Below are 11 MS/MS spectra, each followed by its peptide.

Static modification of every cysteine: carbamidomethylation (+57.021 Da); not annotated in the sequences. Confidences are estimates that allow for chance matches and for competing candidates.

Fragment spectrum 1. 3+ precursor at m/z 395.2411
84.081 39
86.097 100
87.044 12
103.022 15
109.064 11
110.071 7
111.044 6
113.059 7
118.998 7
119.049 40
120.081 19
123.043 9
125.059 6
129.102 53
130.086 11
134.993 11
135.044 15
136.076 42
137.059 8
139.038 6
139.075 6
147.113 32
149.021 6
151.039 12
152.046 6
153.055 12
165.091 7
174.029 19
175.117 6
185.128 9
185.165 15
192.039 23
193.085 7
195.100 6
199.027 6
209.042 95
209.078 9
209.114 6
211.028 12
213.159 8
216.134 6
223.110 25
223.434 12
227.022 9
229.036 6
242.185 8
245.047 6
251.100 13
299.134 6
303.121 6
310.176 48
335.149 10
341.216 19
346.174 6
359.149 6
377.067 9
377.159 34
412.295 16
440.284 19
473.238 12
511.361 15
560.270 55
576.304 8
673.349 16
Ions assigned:
147.113: y1 +K
310.176: y2 +Y
473.238: y3 +Y
560.270: y4 +S
673.349: y5 +L
412.295: b4
511.361: b5 +V
129.102: y1-H2O
130.086: y1-NH3
84.081: immonium K-NH3
86.097: immonium L/I
136.076: immonium Y
Call: VKLAVLSYYK
How sure: 0.99

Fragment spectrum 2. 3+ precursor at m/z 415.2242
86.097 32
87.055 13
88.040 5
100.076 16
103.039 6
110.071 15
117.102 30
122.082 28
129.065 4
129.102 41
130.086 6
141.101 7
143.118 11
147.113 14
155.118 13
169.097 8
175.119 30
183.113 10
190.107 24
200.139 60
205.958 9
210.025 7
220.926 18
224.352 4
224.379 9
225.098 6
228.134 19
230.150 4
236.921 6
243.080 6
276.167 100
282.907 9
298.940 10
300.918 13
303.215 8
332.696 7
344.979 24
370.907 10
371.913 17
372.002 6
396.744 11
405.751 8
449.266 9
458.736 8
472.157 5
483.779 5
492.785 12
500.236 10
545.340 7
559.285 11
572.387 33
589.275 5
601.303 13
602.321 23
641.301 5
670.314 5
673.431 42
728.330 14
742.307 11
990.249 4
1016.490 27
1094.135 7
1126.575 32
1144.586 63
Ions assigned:
147.113: y1 +K
303.215: y2 +R
572.387: y5 +GLV
673.431: y6 +T
405.751: y7^2+ +H
449.266: y8^2+ +S
492.785: y9^2+ +S
1144.586: y10 +C
129.102: y1-H2O
130.086: y1-NH3
396.744: y7-H2O^2+
483.779: y9-H2O^2+
1126.575: y10-H2O
472.157: internal-CSSH
86.097: immonium L/I
110.071: immonium H
Call: VCSSHTGLVRK
How sure: 0.99

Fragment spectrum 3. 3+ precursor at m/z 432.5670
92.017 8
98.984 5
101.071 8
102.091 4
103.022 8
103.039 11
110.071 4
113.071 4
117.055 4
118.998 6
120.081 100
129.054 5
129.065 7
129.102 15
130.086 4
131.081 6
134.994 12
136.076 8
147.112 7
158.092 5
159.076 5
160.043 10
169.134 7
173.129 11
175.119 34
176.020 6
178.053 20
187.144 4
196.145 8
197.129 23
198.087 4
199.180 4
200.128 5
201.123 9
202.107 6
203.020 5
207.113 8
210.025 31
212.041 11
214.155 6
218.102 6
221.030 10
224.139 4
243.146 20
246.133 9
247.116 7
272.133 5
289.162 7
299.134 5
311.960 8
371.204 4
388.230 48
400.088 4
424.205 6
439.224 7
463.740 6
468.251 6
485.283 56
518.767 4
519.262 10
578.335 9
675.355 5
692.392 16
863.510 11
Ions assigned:
175.119: y1 +R
578.335: y4 +FQK
692.392: y5 +N
463.740: y7^2+ +SF
158.092: y1-NH3
675.355: y5-NH3
518.767: y8-H2O^2+
519.262: y8-NH3^2+
224.139: b2-H2O
439.224: b4-H2O
101.071: a1
214.155: a2
120.081: immonium F
Call: QIQSFNFQKR
How sure: 0.90

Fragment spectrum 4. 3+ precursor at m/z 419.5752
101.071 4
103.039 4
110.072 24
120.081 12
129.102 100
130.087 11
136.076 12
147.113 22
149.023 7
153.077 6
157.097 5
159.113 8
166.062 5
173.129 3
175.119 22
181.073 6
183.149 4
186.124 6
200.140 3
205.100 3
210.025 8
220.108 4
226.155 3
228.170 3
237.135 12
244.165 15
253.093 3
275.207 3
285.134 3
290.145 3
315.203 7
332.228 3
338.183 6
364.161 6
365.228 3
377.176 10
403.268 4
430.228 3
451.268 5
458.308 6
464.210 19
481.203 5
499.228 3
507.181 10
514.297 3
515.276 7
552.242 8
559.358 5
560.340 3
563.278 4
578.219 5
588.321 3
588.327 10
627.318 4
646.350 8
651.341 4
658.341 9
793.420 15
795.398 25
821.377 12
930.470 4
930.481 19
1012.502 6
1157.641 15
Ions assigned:
147.113: y1 +K
275.207: y2 +K
332.228: y3 +G
403.268: y4 +A
646.350: y6 +DQ
793.420: y7 +F
930.481: y8 +H
515.276: y9^2+ +V
1157.641: y10 +K
228.170: b2 +VK
129.102: y1-H2O
130.087: y1-NH3
315.203: y3-NH3
514.297: y5-NH3
365.228: internal-KVH
499.228: internal-VHFD
101.071: immonium Q
110.072: immonium H
120.081: immonium F
Call: VKVHFDQAGKK
How sure: 0.99

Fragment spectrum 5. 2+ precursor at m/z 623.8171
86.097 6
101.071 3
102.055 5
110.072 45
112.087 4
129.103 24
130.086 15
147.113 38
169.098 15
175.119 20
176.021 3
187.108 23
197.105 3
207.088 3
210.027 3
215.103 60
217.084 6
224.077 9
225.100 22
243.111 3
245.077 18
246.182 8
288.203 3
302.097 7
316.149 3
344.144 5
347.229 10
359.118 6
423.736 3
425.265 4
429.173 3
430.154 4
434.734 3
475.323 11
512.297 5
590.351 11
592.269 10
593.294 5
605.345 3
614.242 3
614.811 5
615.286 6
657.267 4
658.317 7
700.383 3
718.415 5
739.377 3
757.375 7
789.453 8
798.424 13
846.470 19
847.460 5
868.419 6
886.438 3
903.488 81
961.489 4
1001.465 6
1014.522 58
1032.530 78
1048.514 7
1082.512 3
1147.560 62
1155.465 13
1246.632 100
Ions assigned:
147.113: y1 +K
246.182: y2 +V
347.229: y3 +T
475.323: y4 +K
590.351: y5 +D
718.415: y6 +Q
789.453: y7 +A
846.470: y8 +G
423.736: y8^2+
903.488: y9 +G
1032.530: y10 +E
1147.560: y11 +D
215.103: b2 +VD
344.144: b3 +E
1001.465: b10
129.103: y1-H2O
130.086: y1-NH3
1014.522: y10-H2O
1082.512: b11-H2O
187.108: a2
316.149: a3
614.811: precursor-H2O^2+
1246.632: precursor
217.084: internal-DE-CO
245.077: internal-DE
302.097: internal-DEG
359.118: internal-DEGG
101.071: immonium Q
102.055: immonium E
Call: VDEGGAQDKTVK
How sure: 0.99

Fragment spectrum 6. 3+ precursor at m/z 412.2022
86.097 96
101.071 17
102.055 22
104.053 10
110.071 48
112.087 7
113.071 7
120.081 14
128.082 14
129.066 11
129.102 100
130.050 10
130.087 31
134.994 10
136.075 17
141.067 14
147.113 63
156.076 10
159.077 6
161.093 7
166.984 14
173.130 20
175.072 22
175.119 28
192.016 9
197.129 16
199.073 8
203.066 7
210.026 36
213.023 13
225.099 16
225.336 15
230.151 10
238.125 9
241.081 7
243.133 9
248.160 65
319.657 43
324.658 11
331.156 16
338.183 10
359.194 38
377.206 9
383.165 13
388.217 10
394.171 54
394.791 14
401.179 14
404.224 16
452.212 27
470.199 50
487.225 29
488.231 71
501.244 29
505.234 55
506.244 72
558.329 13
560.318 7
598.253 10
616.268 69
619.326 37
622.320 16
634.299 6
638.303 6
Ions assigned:
147.113: y1 +K
248.160: y2 +T
377.206: y3 +E
506.244: y4 +E
619.326: y5 +L
401.179: b3 +ERD
616.268: b5 +SQ
129.102: y1-H2O
130.087: y1-NH3
230.151: y2-H2O
359.194: y3-H2O
488.231: y4-H2O
383.165: b3-H2O
470.199: b4-H2O
598.253: b5-H2O
102.055: a1
175.072: internal-DS-CO
203.066: internal-DS
243.133: internal-LE
487.225: internal-RDSQ
86.097: immonium L/I
101.071: immonium Q
112.087: immonium R-NH3
Call: ERDSQLEETK
How sure: 0.99

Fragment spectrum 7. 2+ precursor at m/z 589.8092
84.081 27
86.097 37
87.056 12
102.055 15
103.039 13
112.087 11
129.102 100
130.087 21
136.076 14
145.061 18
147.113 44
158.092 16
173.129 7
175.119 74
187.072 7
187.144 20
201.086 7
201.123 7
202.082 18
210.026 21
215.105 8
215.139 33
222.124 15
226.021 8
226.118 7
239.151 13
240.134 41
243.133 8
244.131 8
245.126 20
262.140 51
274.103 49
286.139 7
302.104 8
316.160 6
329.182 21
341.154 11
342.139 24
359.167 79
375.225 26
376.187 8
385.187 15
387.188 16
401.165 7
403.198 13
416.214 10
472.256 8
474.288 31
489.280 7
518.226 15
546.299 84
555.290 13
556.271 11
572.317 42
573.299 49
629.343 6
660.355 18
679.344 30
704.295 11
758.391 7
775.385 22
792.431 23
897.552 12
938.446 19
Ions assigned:
147.113: y1 +K
679.344: y6
792.431: y7 +L
546.299: y10^2+ +GEL
145.061: b2 +SG
274.103: b3 +E
387.188: b4 +L
129.102: y1-H2O
130.087: y1-NH3
84.081: immonium K-NH3
86.097: immonium L/I
102.055: immonium E
Call: SGELLSGEMKK
How sure: 0.99

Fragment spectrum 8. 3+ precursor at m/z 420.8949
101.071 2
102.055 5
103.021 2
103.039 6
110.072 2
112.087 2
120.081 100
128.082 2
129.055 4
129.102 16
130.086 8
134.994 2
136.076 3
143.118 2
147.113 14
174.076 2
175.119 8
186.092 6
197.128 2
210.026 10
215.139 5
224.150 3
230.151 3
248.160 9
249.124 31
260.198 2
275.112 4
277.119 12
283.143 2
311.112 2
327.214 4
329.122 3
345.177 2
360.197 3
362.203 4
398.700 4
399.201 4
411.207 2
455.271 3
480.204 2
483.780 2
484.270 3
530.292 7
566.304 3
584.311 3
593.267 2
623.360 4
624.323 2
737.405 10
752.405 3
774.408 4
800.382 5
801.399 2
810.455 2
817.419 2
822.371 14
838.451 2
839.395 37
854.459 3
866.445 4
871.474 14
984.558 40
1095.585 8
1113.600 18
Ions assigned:
147.113: y1 +K
248.160: y2 +T
362.203: y3 +N
530.292: y5 +PA
871.474: y8 +GRQ
984.558: y9 +L
1113.600: y10 +E
277.119: b2 +FE
129.102: y1-H2O
130.086: y1-NH3
230.151: y2-H2O
345.177: y3-NH3
483.780: y9-H2O^2+
484.270: y9-NH3^2+
1095.585: y10-H2O
249.124: a2
327.214: internal-LGR
455.271: internal-LGRQ
101.071: immonium Q
102.055: immonium E
112.087: immonium R-NH3
120.081: immonium F
Call: FELGRQPANTK
How sure: 0.99

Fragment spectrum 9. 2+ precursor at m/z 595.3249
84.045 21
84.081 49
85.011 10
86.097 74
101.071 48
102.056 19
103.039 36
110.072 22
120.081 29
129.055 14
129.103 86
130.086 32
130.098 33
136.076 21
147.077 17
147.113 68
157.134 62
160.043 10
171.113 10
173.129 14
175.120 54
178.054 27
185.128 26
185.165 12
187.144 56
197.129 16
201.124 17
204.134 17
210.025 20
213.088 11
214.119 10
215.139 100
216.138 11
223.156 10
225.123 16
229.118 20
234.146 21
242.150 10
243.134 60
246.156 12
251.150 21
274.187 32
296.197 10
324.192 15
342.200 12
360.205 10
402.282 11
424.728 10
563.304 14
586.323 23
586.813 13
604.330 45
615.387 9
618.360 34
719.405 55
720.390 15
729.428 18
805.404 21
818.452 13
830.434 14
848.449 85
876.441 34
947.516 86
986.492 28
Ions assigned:
147.113: y1 +K
402.282: y3 +VR
618.360: y5 +SE
719.405: y6 +T
360.205: y6^2+
848.449: y7 +E
424.728: y7^2+
947.516: y8 +V
243.134: b2 +EL
342.200: b3 +V
129.103: y1-H2O
130.086: y1-NH3
830.434: y7-H2O
225.123: b2-H2O
324.192: b3-H2O
102.056: a1
215.139: a2
586.323: precursor-H2O^2+
586.813: precursor-NH3^2+
201.124: internal-VE-CO
229.118: internal-VE
84.045: immonium E-H2O
84.081: immonium K-NH3
86.097: immonium L/I
Call: ELVETSEVRK
How sure: 0.99

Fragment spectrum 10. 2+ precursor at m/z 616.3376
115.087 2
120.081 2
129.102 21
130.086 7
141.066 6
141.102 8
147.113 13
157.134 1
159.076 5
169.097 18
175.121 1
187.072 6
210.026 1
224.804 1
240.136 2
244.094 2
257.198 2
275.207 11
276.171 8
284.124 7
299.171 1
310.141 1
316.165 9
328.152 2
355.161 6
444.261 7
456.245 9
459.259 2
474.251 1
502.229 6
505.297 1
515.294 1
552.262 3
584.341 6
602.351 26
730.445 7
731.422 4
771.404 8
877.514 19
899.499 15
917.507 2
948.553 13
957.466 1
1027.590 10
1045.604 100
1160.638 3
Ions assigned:
147.113: y1 +K
275.207: y2 +K
505.297: y4 +TE
602.351: y5 +P
730.445: y6 +K
877.514: y7 +F
948.553: y8 +A
1045.604: y9 +P
1160.638: y10 +D
187.072: b2 +AD
284.124: b3 +P
355.161: b4 +A
502.229: b5 +F
957.466: b9
129.102: y1-H2O
130.086: y1-NH3
257.198: y2-H2O
584.341: y5-H2O
1027.590: y9-H2O
159.076: a2
141.102: internal-PA-CO
169.097: internal-PA
276.171: internal-FK
310.141: internal-PTE-H2O
316.165: internal-PAF
328.152: internal-PTE
444.261: internal-PAFK
456.245: internal-KPTE
120.081: immonium F
Call: ADPAFKPTEKK
How sure: 0.99

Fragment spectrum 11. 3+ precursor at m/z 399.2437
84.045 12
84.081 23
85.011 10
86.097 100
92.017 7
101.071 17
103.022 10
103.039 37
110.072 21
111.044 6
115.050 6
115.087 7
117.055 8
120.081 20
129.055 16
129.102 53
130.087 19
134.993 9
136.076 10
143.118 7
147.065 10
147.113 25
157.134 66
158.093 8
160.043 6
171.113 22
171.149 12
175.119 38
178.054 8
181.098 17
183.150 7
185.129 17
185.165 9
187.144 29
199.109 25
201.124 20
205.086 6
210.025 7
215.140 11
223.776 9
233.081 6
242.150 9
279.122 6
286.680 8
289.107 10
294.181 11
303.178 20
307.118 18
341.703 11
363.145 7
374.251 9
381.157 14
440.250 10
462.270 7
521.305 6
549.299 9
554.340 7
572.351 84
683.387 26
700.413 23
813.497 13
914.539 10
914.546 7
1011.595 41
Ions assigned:
175.119: y1 +R
374.251: y3 +AK
572.351: y5 +PT
286.680: y5^2+
700.413: y6 +Q
813.497: y7 +I
914.539: y8 +T
1011.595: y9 +P
185.129: b2 +AL
158.093: y1-NH3
554.340: y5-H2O
683.387: y6-NH3
341.703: y6-H2O^2+
157.134: a2
171.113: internal-PT-CO
181.098: internal-PT-H2O
187.144: internal-TI-CO
199.109: internal-PT
215.140: internal-TI
242.150: internal-IQ
440.250: internal-PTIQ
84.045: immonium Q-NH3
84.081: immonium K-NH3
86.097: immonium L/I
101.071: immonium Q
Call: ALPTIQPTAKR
How sure: 0.99

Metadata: Species listed for the study: Chlamydomonas reinhardtii and Saccharomyces cerevisiae. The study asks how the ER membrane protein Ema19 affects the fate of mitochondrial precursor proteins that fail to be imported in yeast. Proteins were subjected to digestion with trypsin. The mass spectrometer was Q Exactive HF. Multiply charged fragments may be listed at their singly charged m/z, since the data were charge-deconvoluted.